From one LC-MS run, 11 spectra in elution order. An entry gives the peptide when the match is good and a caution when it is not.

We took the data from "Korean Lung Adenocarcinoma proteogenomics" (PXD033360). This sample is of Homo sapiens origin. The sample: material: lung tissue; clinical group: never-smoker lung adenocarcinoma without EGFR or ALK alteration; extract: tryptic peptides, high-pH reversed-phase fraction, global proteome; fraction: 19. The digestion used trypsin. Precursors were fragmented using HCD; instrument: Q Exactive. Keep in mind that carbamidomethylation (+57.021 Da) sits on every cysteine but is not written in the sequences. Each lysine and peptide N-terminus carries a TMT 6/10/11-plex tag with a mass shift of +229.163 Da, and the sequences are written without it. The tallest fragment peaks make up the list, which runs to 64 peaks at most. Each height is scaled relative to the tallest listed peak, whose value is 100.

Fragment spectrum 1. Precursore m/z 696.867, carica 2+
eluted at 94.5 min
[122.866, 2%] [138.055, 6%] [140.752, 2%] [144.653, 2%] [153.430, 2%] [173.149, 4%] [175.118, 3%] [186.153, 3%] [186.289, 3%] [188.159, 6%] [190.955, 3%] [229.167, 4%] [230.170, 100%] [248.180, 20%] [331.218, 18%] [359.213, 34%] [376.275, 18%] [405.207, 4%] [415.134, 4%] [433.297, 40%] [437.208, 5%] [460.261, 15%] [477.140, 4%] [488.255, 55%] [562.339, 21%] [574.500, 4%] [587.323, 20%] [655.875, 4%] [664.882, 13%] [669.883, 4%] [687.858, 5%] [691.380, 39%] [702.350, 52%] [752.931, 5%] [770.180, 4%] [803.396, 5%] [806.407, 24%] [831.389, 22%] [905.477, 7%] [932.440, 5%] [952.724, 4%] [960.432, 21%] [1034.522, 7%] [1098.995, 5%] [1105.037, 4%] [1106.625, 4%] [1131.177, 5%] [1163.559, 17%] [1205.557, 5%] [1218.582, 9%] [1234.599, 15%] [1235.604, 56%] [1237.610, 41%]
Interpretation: EEVDEEGK
How sure: near certain
Lower-ranked matches: none
PTMs: only the fixed ones | Species: Homo sapiens
Fragment ions:
| m/z | ion |
|---|---|
| 230.170 | cleaved tag |
| 331.218 | a1+ |
| 359.213 | b1+ |
| 376.275 | y1+ |
| 433.297 | y2+ |
| 460.261 | a2+ |
| 488.255 | b2+ |
| 562.339 | y3+ |
| 587.323 | b3+ |
| 687.858 | parent-H2O++ |
| 691.380 | y4+ |
| 702.350 | b4+ |
| 803.396 | a5+ |
| 806.407 | y5+ |
| 831.389 | b5+ |
| 905.477 | y6+ |
| 932.440 | a6+ |
| 960.432 | b6+ |
| 1034.522 | y7+ |

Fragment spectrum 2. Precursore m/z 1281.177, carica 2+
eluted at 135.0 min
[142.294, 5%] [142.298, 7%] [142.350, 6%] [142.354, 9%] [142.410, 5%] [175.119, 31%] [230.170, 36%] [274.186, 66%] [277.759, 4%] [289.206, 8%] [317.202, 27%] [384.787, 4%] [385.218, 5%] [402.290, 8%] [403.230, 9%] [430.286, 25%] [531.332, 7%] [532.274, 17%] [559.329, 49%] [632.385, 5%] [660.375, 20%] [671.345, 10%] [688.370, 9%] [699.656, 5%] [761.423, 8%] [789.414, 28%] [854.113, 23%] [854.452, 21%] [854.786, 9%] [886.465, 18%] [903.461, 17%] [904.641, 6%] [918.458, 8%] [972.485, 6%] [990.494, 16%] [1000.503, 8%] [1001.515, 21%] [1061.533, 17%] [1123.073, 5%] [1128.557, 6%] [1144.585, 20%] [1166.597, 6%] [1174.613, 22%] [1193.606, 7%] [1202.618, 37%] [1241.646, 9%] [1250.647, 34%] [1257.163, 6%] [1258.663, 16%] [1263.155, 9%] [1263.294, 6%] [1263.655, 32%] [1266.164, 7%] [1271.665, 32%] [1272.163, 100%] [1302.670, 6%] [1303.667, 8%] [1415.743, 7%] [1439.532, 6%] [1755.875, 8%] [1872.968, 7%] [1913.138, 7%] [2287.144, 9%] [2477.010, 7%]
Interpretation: SLETENSALQLQVTEREEVR with an M+1 precursor
How sure: near certain
Lower-ranked matches: none
PTMs: only the fixed ones | Species: Homo sapiens
Fragment ions:
| m/z | ion |
|---|---|
| 175.119 | y1+ |
| 230.170 | cleaved tag |
| 274.186 | y2+ |
| 289.206 | a1+ |
| 317.202 | b1+ |
| 385.218 | y3-H2O+ |
| 402.290 | a2+ |
| 403.230 | y3+ |
| 430.286 | b2+ |
| 531.332 | a3+ |
| 532.274 | y4+ |
| 559.329 | b3+ |
| 632.385 | a4+ |
| 660.375 | b4+ |
| 671.345 | y5-NH3+ |
| 688.370 | y5+ |
| 761.423 | a5+ |
| 789.414 | b5+ |
| 886.465 | y15++ |
| 903.461 | b6+ |
| 918.458 | y7+ |
| 972.485 | b7-H2O+ |
| 990.494 | b7+ |
| 1000.503 | y8-NH3+ |
| 1001.515 | y17++ |
| 1061.533 | b8+ |
| 1128.557 | y9-NH3+ |
| 1174.613 | b9+ |
| 1193.606 | b19++ |
| 1241.646 | y10-NH3+ |
| 1258.663 | y10+ |
| 1271.665 | parent-H2O++ |
| 1272.163 | parent-NH3++ |
| 1302.670 | b10+ |
| 1303.667 | b10+ iso1 |
| 1415.743 | b11+ |
| 1872.968 | b15+ |
| 2287.144 | b18+ |

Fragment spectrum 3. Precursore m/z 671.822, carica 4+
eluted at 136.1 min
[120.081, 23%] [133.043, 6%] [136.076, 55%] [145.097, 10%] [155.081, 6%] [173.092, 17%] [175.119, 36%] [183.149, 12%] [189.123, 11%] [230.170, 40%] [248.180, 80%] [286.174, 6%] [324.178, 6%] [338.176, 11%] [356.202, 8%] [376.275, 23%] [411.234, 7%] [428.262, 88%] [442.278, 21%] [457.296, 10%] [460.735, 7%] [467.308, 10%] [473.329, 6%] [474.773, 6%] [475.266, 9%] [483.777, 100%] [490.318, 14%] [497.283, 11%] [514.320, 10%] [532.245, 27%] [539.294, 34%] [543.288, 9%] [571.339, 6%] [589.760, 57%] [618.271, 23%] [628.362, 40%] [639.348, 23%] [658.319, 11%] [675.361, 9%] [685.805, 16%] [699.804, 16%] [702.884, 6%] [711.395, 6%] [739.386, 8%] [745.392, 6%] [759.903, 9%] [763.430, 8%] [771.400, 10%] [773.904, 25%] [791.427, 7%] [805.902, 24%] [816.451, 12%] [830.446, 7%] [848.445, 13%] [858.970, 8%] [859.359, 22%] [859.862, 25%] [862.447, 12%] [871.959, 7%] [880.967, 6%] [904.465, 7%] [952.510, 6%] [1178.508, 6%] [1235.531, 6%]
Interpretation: RCELCDDGYFGDPLGRN[Deamidated]GPVR with an M+1 precursor
How sure: very likely
Lower-ranked matches: none
PTMs: deamidation on N17 | Species: Homo sapiens
Fragment ions:
| m/z | ion |
|---|---|
| 120.081 | F immonium |
| 133.043 | C(cam) immonium |
| 136.076 | Y immonium |
| 155.081 | internal GP |
| 175.119 | y1+ |
| 230.170 | cleaved tag |
| 338.176 | b3++ |
| 411.234 | y4-NH3+ |
| 428.262 | y4+ |
| 475.266 | y9-NH3++ |
| 483.777 | y9++ |
| 532.245 | b6++ |
| 539.294 | internal PLGRN[Deamidated] |
| 543.288 | y5+ |
| 589.760 | b7++ |
| 618.271 | b8++ |
| 658.319 | b3-NH3+ |
| 699.804 | b9++ |
| 739.386 | y7-NH3+ |
| 771.400 | b4-NH3+ |
| 859.359 | b12++ |
| 859.862 | b12++ iso1 |
| 1178.508 | b7+ |
| 1235.531 | b8+ |

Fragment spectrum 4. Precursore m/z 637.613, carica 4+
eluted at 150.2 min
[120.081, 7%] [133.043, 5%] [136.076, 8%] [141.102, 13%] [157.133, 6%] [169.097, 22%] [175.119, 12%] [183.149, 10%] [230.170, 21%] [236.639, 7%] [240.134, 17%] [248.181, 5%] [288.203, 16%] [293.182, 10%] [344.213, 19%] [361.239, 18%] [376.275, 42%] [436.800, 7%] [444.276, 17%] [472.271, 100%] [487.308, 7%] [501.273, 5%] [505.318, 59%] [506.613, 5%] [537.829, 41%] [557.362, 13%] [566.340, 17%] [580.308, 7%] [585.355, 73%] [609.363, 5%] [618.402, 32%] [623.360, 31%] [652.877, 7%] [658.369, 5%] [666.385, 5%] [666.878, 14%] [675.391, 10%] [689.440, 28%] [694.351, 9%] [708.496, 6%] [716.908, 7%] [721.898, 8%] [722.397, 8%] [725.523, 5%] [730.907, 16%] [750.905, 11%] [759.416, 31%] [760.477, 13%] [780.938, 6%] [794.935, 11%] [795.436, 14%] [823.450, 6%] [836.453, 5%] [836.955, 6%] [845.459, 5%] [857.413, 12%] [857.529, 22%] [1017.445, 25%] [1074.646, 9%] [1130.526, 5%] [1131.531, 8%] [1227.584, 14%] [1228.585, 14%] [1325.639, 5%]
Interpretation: RLLLFSDGNSQGATPAAIEK with an M+1 precursor
How sure: near certain
Lower-ranked matches: none
PTMs: only the fixed ones | Species: Homo sapiens
Fragment ions:
| m/z | ion |
|---|---|
| 120.081 | F immonium |
| 141.102 | internal PA-CO |
| 169.097 | internal PA |
| 230.170 | cleaved tag |
| 240.134 | internal PAA |
| 376.275 | y1+ |
| 436.800 | b5++ |
| 487.308 | y2-H2O+ |
| 505.318 | y2+ |
| 537.829 | b7++ |
| 566.340 | b8++ |
| 618.402 | y3+ |
| 623.360 | b9++ |
| 658.369 | b10-NH3++ |
| 666.878 | b10++ |
| 689.440 | y4+ |
| 708.496 | b4-NH3+ |
| 721.898 | b11-H2O++ |
| 722.397 | b11-NH3++ |
| 725.523 | b4+ |
| 730.907 | b11++ |
| 750.905 | b12-NH3++ |
| 759.416 | b12++ |
| 760.477 | y5+ |
| 794.935 | b13++ |
| 795.436 | b13++ iso1 |
| 836.453 | b14-H2O++ |
| 836.955 | b14-H2O++ iso1 |
| 845.459 | b14++ |
| 857.529 | y6+ |
| 1074.646 | b7+ |

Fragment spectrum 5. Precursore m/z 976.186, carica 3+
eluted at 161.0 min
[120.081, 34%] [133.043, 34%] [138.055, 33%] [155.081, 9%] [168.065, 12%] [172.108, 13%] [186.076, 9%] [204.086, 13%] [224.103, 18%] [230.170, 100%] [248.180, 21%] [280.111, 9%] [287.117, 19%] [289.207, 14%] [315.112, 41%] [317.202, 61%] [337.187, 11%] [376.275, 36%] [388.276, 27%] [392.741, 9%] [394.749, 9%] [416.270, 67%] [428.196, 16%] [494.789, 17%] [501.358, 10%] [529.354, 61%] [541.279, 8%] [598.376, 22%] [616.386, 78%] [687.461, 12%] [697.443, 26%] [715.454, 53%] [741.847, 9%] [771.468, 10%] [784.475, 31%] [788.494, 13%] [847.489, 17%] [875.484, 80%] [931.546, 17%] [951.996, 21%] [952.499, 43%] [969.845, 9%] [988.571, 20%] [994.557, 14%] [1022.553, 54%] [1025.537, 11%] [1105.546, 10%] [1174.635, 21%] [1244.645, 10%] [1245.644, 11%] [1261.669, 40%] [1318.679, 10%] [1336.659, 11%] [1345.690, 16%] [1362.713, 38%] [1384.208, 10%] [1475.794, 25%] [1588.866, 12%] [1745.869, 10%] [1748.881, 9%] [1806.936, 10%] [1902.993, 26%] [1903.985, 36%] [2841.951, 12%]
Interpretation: not identified

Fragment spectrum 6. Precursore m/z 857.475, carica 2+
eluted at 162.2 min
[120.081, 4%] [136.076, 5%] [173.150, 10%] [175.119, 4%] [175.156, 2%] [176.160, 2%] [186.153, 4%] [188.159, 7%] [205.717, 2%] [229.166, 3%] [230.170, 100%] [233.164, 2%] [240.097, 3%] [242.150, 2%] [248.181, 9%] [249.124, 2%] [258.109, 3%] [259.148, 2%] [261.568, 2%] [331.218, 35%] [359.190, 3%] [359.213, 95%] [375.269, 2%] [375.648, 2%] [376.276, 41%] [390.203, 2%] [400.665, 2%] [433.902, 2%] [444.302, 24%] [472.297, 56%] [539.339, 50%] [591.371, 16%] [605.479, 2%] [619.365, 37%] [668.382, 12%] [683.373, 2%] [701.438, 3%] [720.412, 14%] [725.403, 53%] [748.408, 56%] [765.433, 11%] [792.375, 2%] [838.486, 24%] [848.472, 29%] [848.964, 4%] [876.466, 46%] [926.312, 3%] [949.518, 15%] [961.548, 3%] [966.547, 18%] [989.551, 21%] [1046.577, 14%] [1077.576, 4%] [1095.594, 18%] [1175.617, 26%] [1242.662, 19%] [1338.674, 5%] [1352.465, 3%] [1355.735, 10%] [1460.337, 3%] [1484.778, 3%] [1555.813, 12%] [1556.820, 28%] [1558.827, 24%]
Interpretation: ELFEQLGEYK
How sure: near certain
Lower-ranked matches: none
PTMs: only the fixed ones | Species: Homo sapiens
Fragment ions:
| m/z | ion |
|---|---|
| 120.081 | F immonium |
| 136.076 | Y immonium |
| 230.170 | cleaved tag |
| 240.097 | internal EQ-H2O |
| 242.150 | internal QL |
| 258.109 | internal EQ |
| 331.218 | a1+ |
| 359.213 | b1+ |
| 376.276 | y1+ |
| 390.203 | internal LFE |
| 444.302 | a2+ |
| 472.297 | b2+ |
| 539.339 | y2+ |
| 591.371 | a3+ |
| 619.365 | b3+ |
| 668.382 | y3+ |
| 720.412 | a4+ |
| 725.403 | y4+ |
| 748.408 | b4+ |
| 838.486 | y5+ |
| 848.472 | parent-H2O++ |
| 848.964 | parent-NH3++ |
| 876.466 | b5+ |
| 949.518 | y6-NH3+ |
| 966.547 | y6+ |
| 989.551 | b6+ |
| 1046.577 | b7+ |
| 1077.576 | y7-H2O+ |
| 1095.594 | y7+ |
| 1175.617 | b8+ |
| 1242.662 | y8+ |
| 1338.674 | b9+ |
| 1355.735 | y9+ |

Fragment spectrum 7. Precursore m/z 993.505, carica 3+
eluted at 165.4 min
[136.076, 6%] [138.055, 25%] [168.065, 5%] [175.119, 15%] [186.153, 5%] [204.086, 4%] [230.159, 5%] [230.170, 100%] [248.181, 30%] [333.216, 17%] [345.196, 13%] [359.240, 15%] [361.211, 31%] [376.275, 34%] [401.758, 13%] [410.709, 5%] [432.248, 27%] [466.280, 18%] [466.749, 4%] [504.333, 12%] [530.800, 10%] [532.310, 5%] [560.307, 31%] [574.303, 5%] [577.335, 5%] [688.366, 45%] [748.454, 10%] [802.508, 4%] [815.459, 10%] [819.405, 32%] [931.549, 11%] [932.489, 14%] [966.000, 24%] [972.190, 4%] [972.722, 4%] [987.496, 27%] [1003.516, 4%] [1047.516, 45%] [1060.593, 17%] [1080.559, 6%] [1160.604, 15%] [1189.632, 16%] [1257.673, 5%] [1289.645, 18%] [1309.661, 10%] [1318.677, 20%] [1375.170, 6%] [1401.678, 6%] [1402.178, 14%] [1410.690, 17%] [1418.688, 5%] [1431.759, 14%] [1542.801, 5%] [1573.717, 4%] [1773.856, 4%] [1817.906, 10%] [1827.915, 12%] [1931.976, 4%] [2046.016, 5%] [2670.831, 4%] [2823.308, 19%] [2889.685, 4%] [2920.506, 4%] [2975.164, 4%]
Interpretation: MAQQMLDLEEQLEEEEAARQK with an M+1 precursor
How sure: near certain
Lower-ranked matches: none
PTMs: only the fixed ones | Species: Homo sapiens
Fragment ions:
| m/z | ion |
|---|---|
| 230.170 | cleaved tag |
| 333.216 | a1+ |
| 361.211 | b1+ |
| 376.275 | y1+ |
| 401.758 | y5++ |
| 432.248 | b2+ |
| 466.280 | y6++ |
| 504.333 | y2+ |
| 530.800 | y7++ |
| 532.310 | a3+ |
| 560.307 | b3+ |
| 688.366 | b4+ |
| 802.508 | y5+ |
| 819.405 | b5+ |
| 931.549 | y6+ |
| 932.489 | b6+ |
| 966.000 | y14++ |
| 987.496 | parent-NH3+++ |
| 1047.516 | b7+ |
| 1060.593 | y7+ |
| 1160.604 | b8+ |
| 1189.632 | y8+ |
| 1289.645 | b9+ |
| 1318.677 | y9+ |
| 1418.688 | b10+ |
| 1431.759 | y10+ |
| 1542.801 | y11-NH3+ |
| 1817.906 | y13+ |
| 2046.016 | y15+ |

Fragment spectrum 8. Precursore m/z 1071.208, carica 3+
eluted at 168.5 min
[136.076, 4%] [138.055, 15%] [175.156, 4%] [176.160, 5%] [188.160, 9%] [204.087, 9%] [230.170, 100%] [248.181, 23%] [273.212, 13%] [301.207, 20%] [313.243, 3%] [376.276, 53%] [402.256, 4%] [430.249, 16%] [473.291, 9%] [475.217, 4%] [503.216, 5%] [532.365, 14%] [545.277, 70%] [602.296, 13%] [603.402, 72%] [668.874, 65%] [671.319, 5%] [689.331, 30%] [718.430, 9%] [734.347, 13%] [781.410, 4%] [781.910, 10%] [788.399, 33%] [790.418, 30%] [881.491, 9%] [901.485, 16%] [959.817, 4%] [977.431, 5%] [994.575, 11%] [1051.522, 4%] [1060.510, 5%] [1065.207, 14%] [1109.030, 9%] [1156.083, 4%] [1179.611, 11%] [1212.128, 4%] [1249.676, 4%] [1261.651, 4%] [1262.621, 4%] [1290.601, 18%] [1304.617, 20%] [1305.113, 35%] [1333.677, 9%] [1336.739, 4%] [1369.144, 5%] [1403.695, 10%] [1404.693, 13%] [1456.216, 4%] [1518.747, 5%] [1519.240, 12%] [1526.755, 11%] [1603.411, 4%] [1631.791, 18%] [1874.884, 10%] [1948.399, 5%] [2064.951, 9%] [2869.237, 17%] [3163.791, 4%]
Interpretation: not identified

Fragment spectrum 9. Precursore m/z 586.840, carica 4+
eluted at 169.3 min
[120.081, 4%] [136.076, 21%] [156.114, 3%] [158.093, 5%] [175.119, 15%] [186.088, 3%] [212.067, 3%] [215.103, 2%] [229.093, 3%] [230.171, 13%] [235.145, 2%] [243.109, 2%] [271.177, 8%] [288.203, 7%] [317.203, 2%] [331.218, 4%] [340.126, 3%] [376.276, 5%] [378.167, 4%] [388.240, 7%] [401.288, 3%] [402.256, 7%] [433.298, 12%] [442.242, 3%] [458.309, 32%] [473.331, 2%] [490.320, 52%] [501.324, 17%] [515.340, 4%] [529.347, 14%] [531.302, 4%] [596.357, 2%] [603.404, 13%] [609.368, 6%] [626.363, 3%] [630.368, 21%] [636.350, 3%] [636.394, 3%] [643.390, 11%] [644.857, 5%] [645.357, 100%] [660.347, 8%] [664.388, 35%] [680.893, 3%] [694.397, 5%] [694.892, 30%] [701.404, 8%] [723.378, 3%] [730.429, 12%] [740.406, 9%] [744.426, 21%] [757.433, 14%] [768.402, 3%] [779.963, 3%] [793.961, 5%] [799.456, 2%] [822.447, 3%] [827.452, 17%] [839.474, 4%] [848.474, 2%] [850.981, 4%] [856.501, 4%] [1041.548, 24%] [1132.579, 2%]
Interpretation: TALDAFGRIDVVVNNAGILR with an M+1 precursor
How sure: near certain
Lower-ranked matches: none
PTMs: only the fixed ones | Species: Homo sapiens
Fragment ions:
| m/z | ion |
|---|---|
| 120.081 | F immonium |
| 158.093 | y1-NH3+ |
| 175.119 | y1+ |
| 186.088 | internal NA |
| 215.103 | internal DV |
| 229.093 | internal NN |
| 230.171 | cleaved tag |
| 243.109 | internal NAG |
| 271.177 | y2-NH3+ |
| 288.203 | y2+ |
| 331.218 | b1+ |
| 401.288 | y3+ |
| 402.256 | b2+ |
| 442.242 | internal GRID |
| 458.309 | y4+ |
| 515.340 | b3+ |
| 529.347 | y5+ |
| 531.302 | b8++ |
| 626.363 | y6-NH3+ |
| 630.368 | b4+ |
| 636.350 | b10-H2O++ |
| 643.390 | y6+ |
| 645.357 | b10++ |
| 694.892 | b11++ |
| 701.404 | b5+ |
| 740.406 | y7-NH3+ |
| 744.426 | b12++ |
| 757.433 | y7+ |
| 793.961 | b13++ |
| 839.474 | y8-NH3+ |
| 848.474 | b6+ |
| 850.981 | b14++ |
| 856.501 | y8+ |

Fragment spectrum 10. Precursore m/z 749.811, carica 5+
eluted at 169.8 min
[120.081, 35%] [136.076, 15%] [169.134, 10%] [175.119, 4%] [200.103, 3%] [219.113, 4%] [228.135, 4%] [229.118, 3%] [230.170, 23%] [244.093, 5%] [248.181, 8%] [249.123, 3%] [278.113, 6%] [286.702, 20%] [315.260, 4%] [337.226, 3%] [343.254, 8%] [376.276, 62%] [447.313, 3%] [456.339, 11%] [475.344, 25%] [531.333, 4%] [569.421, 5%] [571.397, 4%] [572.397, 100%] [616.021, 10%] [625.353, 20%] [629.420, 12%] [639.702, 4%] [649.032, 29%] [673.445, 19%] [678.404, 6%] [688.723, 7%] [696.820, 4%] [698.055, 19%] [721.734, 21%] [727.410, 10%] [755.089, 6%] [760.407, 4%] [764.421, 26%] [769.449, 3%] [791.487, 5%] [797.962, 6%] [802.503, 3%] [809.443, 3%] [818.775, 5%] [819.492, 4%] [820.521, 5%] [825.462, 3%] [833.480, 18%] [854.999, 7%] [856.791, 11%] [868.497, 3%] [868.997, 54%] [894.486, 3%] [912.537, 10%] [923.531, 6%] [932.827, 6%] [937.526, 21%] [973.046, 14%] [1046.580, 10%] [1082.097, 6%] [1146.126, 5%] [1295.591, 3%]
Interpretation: LLLNNDNLLREGAAHAFAQYNLDQFTPVK with an M+1 precursor
How sure: very likely
Lower-ranked matches: none
PTMs: only the fixed ones | Species: Homo sapiens
Fragment ions:
| m/z | ion |
|---|---|
| 120.081 | F immonium |
| 136.076 | Y immonium |
| 200.103 | internal AQ |
| 219.113 | internal AF |
| 228.135 | internal LN |
| 229.118 | internal LD |
| 230.170 | cleaved tag |
| 244.093 | internal DQ |
| 249.123 | internal FT |
| 278.113 | internal YN |
| 286.702 | y3++ |
| 315.260 | a1+ |
| 337.226 | y4++ |
| 343.254 | b1+ |
| 376.276 | y1+ |
| 456.339 | b2+ |
| 475.344 | y2+ |
| 569.421 | b3+ |
| 572.397 | y3+ |
| 625.353 | b15+++ |
| 649.032 | b16+++ |
| 673.445 | y4+ |
| 698.055 | b17+++ |
| 721.734 | b18+++ |
| 764.421 | b19+++ |
| 769.449 | b11++ |
| 797.962 | b12++ |
| 802.503 | y5-H2O+ |
| 818.775 | b20+++ |
| 820.521 | y5+ |
| 833.480 | b13++ |
| 856.791 | b21+++ |
| 868.997 | b14++ |
| 894.486 | b22+++ |
| 912.537 | b6+ |
| 932.827 | b23+++ |
| 937.526 | b15++ |
| 973.046 | b16++ |
| 1046.580 | b17++ |
| 1082.097 | b18++ |
| 1146.126 | b19++ |

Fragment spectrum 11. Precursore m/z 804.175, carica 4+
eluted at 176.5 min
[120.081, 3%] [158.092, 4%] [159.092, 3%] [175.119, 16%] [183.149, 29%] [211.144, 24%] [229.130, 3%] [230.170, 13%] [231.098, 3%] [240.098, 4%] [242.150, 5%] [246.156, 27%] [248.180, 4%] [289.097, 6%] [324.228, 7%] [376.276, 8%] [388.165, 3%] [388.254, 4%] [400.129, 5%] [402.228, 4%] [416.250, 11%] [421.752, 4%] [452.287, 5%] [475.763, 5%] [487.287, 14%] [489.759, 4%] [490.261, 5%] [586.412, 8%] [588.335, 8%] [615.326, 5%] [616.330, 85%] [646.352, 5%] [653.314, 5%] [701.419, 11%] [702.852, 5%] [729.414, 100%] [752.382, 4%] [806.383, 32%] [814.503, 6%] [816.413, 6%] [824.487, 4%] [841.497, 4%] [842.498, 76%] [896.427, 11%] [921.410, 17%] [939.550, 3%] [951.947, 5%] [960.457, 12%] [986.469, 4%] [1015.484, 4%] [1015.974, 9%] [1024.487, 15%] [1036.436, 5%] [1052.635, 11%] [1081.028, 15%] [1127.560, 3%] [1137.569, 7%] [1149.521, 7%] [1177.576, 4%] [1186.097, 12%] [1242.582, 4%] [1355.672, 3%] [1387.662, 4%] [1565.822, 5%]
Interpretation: WAELLPLLQQCQVVRLDDCGLTEAR with an M+1 precursor
How sure: near certain
Lower-ranked matches: none
PTMs: only the fixed ones | Species: Homo sapiens
Fragment ions:
| m/z | ion |
|---|---|
| 158.092 | y1-NH3+ |
| 159.092 | W immonium |
| 175.119 | y1+ |
| 183.149 | internal LP-CO |
| 211.144 | internal LP |
| 229.130 | y2-NH3+ |
| 230.170 | cleaved tag |
| 231.098 | internal TE |
| 242.150 | internal LQ |
| 246.156 | y2+ |
| 289.097 | internal QC |
| 324.228 | internal LLP |
| 388.165 | internal CQV |
| 388.254 | a1+ |
| 416.250 | b1+ |
| 452.287 | internal PLLQ |
| 487.287 | b2+ |
| 588.335 | a3+ |
| 616.330 | b3+ |
| 646.352 | y6+ |
| 653.314 | y11++ |
| 701.419 | a4+ |
| 702.852 | y12++ |
| 729.414 | b4+ |
| 752.382 | y13++ |
| 806.383 | y7+ |
| 814.503 | a5+ |
| 816.413 | y14++ |
| 824.487 | b5-H2O+ |
| 842.498 | b5+ |
| 896.427 | y15++ |
| 921.410 | y8+ |
| 939.550 | b6+ |
| 951.947 | y16-NH3++ |
| 960.457 | y16++ |
| 1015.484 | y17-H2O++ |
| 1015.974 | y17-NH3++ |
| 1024.487 | y17++ |
| 1036.436 | y9+ |
| 1052.635 | b7+ |
| 1081.028 | y18++ |
| 1137.569 | y19++ |
| 1149.521 | y10+ |
| 1177.576 | y20-NH3++ |
| 1186.097 | y20++ |
| 1387.662 | y12-NH3+ |